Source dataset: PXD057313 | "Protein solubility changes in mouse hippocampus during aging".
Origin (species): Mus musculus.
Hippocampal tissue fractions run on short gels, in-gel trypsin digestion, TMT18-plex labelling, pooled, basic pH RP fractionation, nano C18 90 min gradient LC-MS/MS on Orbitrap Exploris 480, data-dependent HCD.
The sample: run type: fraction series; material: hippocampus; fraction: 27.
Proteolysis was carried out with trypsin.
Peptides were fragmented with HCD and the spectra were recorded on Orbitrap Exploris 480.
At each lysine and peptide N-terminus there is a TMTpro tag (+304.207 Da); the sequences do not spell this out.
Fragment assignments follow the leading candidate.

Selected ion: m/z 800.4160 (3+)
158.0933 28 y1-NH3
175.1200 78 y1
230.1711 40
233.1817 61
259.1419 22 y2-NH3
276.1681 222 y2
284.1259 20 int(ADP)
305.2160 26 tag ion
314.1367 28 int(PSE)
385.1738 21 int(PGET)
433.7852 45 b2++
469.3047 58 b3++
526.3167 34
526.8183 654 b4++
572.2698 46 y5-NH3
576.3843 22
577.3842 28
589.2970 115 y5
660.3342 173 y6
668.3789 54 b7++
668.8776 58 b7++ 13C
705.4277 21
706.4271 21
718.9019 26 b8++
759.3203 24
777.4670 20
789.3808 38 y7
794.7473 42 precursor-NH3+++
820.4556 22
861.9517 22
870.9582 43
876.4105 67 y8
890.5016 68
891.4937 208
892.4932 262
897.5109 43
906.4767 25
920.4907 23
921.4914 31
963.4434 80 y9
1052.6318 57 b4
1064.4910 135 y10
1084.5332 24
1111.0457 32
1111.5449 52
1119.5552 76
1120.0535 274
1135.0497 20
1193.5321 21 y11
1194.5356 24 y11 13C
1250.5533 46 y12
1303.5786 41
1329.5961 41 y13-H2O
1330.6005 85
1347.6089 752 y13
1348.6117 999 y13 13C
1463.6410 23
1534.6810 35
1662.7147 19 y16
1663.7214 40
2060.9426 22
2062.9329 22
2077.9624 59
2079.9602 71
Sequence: KEADPGETSSEAPSETR
Certainty: 99%
Mods: only the fixed ones | Elemental formula: C87[13C]14H165N23[15N]4O39 | Matched intensity: 68% | Backbone bonds with an ion: 14 of 16 | Neutral mass: 2398.226 Da